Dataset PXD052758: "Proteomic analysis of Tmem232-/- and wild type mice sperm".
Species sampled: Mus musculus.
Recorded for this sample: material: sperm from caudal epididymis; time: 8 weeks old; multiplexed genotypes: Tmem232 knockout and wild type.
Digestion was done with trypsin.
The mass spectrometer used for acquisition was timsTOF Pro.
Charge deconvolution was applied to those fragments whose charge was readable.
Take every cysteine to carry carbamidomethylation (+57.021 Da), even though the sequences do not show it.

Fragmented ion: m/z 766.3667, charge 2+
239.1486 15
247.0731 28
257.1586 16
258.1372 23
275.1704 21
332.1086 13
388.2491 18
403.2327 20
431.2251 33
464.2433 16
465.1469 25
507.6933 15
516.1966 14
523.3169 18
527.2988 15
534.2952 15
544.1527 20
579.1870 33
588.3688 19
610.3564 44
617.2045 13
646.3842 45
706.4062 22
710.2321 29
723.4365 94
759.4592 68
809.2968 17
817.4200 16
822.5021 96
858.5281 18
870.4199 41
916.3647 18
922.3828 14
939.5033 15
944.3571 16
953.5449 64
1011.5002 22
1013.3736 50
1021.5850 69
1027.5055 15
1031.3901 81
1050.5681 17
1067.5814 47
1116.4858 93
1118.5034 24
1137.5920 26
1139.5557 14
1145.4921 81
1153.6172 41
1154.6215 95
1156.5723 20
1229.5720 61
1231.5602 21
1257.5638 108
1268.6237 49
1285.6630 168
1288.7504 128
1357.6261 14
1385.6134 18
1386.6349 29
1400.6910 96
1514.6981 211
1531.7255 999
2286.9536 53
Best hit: no peptide assigned
Neutral mass: 1530.719 Da